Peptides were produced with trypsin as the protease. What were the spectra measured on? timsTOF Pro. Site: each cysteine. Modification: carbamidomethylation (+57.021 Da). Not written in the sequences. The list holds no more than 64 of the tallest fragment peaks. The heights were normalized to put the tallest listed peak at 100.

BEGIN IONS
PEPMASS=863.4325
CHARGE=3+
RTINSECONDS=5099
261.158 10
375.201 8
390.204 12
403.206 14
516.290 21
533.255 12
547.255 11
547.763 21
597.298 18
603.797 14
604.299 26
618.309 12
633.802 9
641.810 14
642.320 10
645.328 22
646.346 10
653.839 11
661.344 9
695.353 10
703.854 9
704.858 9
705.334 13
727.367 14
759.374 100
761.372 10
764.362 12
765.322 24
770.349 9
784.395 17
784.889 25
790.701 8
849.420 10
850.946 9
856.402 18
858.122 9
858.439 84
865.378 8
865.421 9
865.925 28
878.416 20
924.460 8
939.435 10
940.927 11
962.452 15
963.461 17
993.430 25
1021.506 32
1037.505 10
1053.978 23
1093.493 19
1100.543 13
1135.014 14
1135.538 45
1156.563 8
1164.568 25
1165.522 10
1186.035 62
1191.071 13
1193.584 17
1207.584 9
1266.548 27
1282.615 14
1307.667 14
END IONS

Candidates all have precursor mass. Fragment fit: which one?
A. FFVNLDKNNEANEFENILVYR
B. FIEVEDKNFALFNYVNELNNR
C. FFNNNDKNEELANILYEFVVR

The answer is B.

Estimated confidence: 0.99
What each peak is: 403.206 y(3) | 516.290 y(4) | 645.328 y(5) | 759.374 y(6) | 858.439 y(7) | 1021.506 y(8) | 1135.538 y(9) | 1282.615 y(10) | 641.810 y(10)++ | 1164.568 y(19)++ | 261.158 b(2) | 390.204 b(3) | 618.309 b(5) | 1193.584 b(10) | 597.298 b(10)++ | 653.839 b(11)++ | 727.367 b(12)++ | 784.395 b(13)++ | 865.925 b(14)++ | 1207.584 b(20)++ | 963.461 b(16)-H2O++ | 375.201 LFN internal
Probably co-isolated: AVSKDEFANMLISWDIDESSAEK [z=3] - 765.322 y(7) | 878.416 y(8) | 962.452 b(9) | 993.430 y(9) | 1093.493 b(10) | 1266.548 y(11)